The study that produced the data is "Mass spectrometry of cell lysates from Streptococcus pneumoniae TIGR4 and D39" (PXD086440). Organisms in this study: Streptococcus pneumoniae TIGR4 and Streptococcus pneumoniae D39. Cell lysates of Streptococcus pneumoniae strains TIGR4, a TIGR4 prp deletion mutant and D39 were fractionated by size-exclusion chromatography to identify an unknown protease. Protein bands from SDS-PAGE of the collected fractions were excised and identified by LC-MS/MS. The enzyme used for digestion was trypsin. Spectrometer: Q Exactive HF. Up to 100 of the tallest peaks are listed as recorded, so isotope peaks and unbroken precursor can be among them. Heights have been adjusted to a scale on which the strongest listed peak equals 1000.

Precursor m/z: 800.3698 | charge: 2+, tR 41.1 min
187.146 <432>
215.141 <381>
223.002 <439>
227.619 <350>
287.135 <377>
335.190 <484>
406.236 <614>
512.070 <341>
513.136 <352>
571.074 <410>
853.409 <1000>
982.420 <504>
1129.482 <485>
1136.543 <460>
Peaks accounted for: 853.409 = y9, 406.236 = y4, 1129.482 = y11, 335.190 = y3, 187.146 = a2, 215.141 = b2, 287.135 = int(TGQ)
Putative peptide: ITGQAM[Oxidation]EGGGFEATSK
Confidence in the match: 0.90
Modifications: oxidation on M6
Elemental formula: C66H106N18O26S
Mass error: +0.3 ppm
Cleavages seen: 5 of 15
Precursor neutral mass: 1598.725 Da
Residues whose order the peaks leave open: I1-T2, G3-A5, M6-E7, G8-E12, T14-K16